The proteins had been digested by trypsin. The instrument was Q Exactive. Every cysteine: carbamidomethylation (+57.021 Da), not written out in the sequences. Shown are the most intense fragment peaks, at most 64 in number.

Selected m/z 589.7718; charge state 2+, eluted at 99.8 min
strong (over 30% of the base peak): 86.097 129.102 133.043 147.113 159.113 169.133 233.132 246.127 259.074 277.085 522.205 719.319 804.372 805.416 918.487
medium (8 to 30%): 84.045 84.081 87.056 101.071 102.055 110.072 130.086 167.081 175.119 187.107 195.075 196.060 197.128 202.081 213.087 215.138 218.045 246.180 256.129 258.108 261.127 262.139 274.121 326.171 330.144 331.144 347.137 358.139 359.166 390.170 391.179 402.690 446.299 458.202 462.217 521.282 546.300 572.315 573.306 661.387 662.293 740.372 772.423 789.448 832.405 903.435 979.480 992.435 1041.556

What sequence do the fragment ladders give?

From precursor m/z 589.7718 and charge 2+, the neutral mass comes to 1177.529 Da.

y series read C-terminus first; origin at water plus a proton (19.018):
y1 147.113: +128.095 = K
y2 262.139: +115.026 = D
y3 391.179: +129.040 = E
y4 462.217: +71.038 = A
y6 662.293: +200.076 = perhaps A + E (order unknown)
y7 719.319: +57.026 = G
y8 832.405: +113.086 = L/I
y9 992.435: +160.030 = C(+57.02)
How far from the last y ion to MH+? 186.10 = perhaps S + V (order unknown)

b series, N-terminal end first, starting from the mass of a proton (1.007):
b2 187.107: +186.100 = perhaps S + V (order unknown)
b3 347.137: +160.030 = C(+57.02)

The steps fix <186.100>CLG<200.076>AEDK, where a mass stands for residues that they leave open. L stands for leucine or isoleucine, which have the same mass.

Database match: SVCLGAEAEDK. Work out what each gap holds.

SV accounts for the 186.100 gap (calc. 186.100).
AE accounts for the 200.076 gap (calc. 200.080).
The whole peptide comes to 1177.529 Da, against 1177.529 measured.

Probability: 0.99
Fragment matches:
y(1): 147.113
y(2): 262.139
y(3): 391.179
y(4): 462.217
y(6): 662.293
y(7): 719.319
y(8): 832.405
y(9): 992.435
b(2): 187.107
b(3): 347.137
y(1)-H2O: 129.102
y(1)-NH3: 130.086
a(2): 159.113
internal-GAE: 258.108
internal-CLG: 331.144
Imm-E-H2O: 84.045
Imm-K-NH3: 84.081
Imm-L/I: 86.097
Imm-E: 102.055
Imm-C(cam): 133.043
Likely also present: M[+15.9949]LEQNTSIVK, 2+, precursor 589.81. Ions: y(2) 246.180, b(2) 261.127, b(3) 390.170, y(4) 446.299, y(6) 661.387, y(7) 789.448, y(8) 918.487